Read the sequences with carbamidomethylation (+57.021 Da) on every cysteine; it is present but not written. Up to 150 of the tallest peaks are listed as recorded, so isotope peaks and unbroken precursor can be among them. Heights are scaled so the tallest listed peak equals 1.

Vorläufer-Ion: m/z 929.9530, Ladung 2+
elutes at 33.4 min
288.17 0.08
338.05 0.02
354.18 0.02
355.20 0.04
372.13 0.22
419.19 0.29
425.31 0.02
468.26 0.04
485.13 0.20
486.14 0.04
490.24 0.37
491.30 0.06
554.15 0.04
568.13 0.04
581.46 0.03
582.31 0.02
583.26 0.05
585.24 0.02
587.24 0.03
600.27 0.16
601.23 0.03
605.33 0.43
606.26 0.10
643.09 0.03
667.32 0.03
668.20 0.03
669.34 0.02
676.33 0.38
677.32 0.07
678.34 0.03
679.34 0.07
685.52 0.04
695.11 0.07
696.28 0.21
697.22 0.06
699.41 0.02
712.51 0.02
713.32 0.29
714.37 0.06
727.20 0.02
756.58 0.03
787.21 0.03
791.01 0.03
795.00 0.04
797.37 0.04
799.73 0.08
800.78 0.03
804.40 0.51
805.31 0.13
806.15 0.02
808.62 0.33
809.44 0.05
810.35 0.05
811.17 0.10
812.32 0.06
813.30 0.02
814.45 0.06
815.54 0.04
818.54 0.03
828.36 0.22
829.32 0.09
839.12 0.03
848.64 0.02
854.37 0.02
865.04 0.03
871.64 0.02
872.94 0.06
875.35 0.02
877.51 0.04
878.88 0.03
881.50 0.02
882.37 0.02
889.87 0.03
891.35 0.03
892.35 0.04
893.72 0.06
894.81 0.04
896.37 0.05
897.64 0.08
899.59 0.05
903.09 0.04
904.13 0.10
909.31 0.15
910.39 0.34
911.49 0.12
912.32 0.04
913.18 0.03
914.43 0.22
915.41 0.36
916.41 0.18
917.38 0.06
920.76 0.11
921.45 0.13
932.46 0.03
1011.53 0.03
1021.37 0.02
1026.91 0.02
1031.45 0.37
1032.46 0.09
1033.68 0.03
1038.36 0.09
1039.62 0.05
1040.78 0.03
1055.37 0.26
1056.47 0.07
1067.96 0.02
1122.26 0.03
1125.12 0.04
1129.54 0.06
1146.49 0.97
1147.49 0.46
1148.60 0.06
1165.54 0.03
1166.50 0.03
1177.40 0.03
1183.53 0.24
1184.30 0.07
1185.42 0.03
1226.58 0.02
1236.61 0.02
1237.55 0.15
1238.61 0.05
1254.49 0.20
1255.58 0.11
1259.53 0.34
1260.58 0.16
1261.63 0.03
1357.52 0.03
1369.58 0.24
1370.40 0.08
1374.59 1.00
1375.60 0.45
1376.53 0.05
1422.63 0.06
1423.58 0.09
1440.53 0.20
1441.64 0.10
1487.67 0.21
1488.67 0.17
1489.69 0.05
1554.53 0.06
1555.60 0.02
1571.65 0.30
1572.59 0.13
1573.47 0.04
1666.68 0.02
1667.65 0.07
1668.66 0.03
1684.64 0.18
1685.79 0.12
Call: NEQIDLDVQQADAMLR - 0.99
Theoretical neutral mass: 1857.8891 Da | Backbone bonds with an ion: 14 of 15 | Precursor neutral mass: 1857.891 Da
Fragment assignments: 288.17 = y2, 354.18 = b3-H2O, 372.13 = b3, 419.19 = y3, 468.26 = b4-NH3, 485.13 = b4, 486.14 = b4+i, 490.24 = y4, 491.30 = y4+i, 583.26 = b5-NH3, 587.24 = y5-H2O, 600.27 = b5, 601.23 = b5+i, 605.33 = y5, 606.26 = y5+i, 676.33 = y6, 677.32 = y6+i, 696.28 = b6-NH3, 697.22 = b6-NH3+i, 713.32 = b6, 714.37 = b6+i, 804.40 = y7, 805.31 = y7+i, 808.62 = y14²⁺, 811.17 = b7-NH3, 812.32 = b7-NH3+i, 828.36 = b7, 829.32 = b7+i, 909.31 = b8-H2O, 910.39 = b8-NH3, 911.49 = b8-NH3+i, 914.43 = y8-H2O, 915.41 = y8-NH3, 916.41 = y8-NH3+i, 920.76 = parent-H2O²⁺, 932.46 = y8, 1031.45 = y9, 1032.46 = y9+i, 1038.36 = b9-NH3, 1055.37 = b9, 1056.47 = b9+i, 1146.49 = y10, 1147.49 = y10+i, 1165.54 = b10-H2O, 1166.50 = b10-NH3, 1183.53 = b10, 1226.58 = a11, 1236.61 = b11-H2O, 1237.55 = b11-NH3, 1238.61 = b11-NH3+i, 1254.49 = b11, 1255.58 = b11+i, 1259.53 = y11, 1260.58 = y11+i, 1369.58 = b12, 1370.40 = b12+i, 1374.59 = y12, 1375.60 = y12+i, 1422.63 = b13-H2O, 1423.58 = b13-NH3, 1440.53 = b13, 1441.64 = b13+i, 1487.67 = y13, 1488.67 = y13+i, 1571.65 = b14, 1572.59 = b14+i, 1666.68 = b15-H2O, 1667.65 = b15-NH3, 1668.66 = b15-NH3+i, 1684.64 = b15, 1685.79 = b15+i

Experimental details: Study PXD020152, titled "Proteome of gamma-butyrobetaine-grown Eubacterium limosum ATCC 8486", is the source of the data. Sample from Eubacterium limosum. Cells lysed (RIPA, urea/thiourea), TCA precipitated, reduced, alkylated, trypsin digested; online 2D LC (high-pH C18 in 8 fractions, then low-pH C18) on Orbitrap Fusion, data-dependent MS/MS. Conditions of this sample: strain: ATCC 8486; genome: CP019962.1; material: cells; treatment: gamma-butyrobetaine as growth substrate; dose: 50 mM; medium: defined anaerobic low salt medium. Protease: trypsin. Spectra were acquired on Orbitrap Fusion. Fragment tolerance: 0.5 m/z.